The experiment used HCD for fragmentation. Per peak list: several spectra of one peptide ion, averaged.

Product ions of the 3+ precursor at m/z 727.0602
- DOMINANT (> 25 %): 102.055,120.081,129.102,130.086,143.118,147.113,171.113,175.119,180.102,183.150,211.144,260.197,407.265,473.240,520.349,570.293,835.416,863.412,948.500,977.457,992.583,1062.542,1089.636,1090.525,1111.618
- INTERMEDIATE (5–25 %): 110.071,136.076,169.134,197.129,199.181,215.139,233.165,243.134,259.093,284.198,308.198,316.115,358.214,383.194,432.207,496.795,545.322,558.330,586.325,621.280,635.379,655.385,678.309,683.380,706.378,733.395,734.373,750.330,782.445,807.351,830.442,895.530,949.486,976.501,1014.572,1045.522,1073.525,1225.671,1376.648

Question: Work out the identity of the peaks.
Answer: y1+ +K at 147.11 | y2+ +L at 260.20 | y3+ +F at 407.27 | y4+ +L at 520.35 | y5+ +D at 635.38 | y6+ +F at 782.45 | y7+ +L at 895.53 | y8+ +P at 992.58 | y8++ at 496.80 | y9+ +P at 1089.64 | y9++ at 545.32 | y16++ at 948.50 | b2+ +LG at 171.11 | b3+ +I at 284.20 | b8+ at 863.41 | b9+ +L at 976.50 | y1-H2O+ at 129.10 | y1-NH3+ at 130.09 | a2+ at 143.12 | a8+ at 835.42 | internal PL-CO at 183.15 | internal PL at 211.14 | internal IE-CO at 215.14 | internal IE at 243.13 | internal EE at 259.09 | internal PPL at 308.20 | internal EEG at 316.12 | internal PLF at 358.21 | internal PLFD at 473.24 | internal PPLFD at 570.29 | internal PLFDL at 586.33 | internal PPLFDL at 683.38 | internal PLFDLF at 733.40 | E immonium at 102.06 | F immonium at 120.08

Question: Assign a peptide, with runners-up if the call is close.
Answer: LGIEEGIELNPPLFDLFLK and a sodium ion in place of a proton (+21.982 Da), position not fixed by the fragments (99%)

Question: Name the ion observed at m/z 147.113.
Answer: The peak at m/z 147.113 is the ion y1+, which here means the last residue (K), charge 1+.

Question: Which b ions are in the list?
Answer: b2, b3, b8 and b9.